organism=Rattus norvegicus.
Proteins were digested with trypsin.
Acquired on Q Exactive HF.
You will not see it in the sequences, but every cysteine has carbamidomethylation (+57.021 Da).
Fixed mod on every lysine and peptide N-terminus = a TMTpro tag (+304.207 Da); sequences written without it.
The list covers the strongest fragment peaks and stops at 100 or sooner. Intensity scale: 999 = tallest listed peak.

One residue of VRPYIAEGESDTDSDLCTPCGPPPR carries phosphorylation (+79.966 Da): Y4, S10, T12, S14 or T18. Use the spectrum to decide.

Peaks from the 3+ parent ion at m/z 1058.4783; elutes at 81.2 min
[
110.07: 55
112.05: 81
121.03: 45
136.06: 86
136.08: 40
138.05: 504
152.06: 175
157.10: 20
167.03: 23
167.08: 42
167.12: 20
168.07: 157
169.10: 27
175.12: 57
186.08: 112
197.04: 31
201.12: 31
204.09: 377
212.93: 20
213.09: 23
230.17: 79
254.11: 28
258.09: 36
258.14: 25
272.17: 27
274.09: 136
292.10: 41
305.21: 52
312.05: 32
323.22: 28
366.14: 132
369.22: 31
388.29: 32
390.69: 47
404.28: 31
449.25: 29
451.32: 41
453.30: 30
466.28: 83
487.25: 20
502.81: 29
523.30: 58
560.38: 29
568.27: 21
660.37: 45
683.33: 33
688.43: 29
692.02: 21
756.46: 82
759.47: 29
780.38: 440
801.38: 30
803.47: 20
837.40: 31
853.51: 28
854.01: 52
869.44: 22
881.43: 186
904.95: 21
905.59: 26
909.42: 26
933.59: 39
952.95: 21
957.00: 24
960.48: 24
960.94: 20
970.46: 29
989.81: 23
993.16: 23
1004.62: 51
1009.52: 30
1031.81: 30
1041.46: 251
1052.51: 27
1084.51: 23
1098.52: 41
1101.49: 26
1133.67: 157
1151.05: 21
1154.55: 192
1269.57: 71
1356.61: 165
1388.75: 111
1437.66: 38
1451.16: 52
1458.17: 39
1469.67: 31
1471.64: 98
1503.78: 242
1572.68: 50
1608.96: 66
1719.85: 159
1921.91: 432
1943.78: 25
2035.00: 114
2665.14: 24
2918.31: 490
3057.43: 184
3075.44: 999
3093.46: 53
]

Assigned site S10: VRPYIAEGES[Phospho]DTDSDLCTPCGPPPR. The evidence from b(11) 2+ at 801.38 and y(14) at 1572.68 fits S10 and not T12. The ion evidence from y(12) at 1356.61, y(13) at 1471.64 and y(14) at 1572.68 matches a modified S10 and not a modification on S14. Looking at b(9) 2+ at 660.37, b(6) at 1004.62 and b(7) at 1133.67, the match is with S10, not with Y4.

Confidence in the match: almost certain, 99%
Fragment annotation: y(1) at 175.12, y(2) at 272.17, y(3) at 369.22, y(4) at 466.28, y(5) at 523.30, y(6) at 683.33, y(7) at 780.38, y(7) 2+ at 390.69, y(8) at 881.43, y(9) at 1041.46, y(10) at 1154.55, y(11) at 1269.57, y(12) at 1356.61, y(13) at 1471.64, y(14) at 1572.68, b(1) at 404.28, b(2) at 560.38, b(5) at 933.59, b(6) at 1004.62, b(6) 2+ at 502.81, b(7) at 1133.67, b(9) 2+ at 660.37, b(11) 2+ at 801.38, b(13) 2+ at 909.42, y(4)-NH3 at 449.25, b(4)-NH3 at 803.47, b(10)-H3PO4 at 1388.75, b(11)-H3PO4 at 1503.78, b(13)-H3PO4 at 1719.85, b(15)-H3PO4 at 1921.91, b(16)-H3PO4 at 2035.00, b(24)-H3PO4 2+ at 1451.16, a(5) at 905.59, imm Y at 136.08, tag ion at 305.21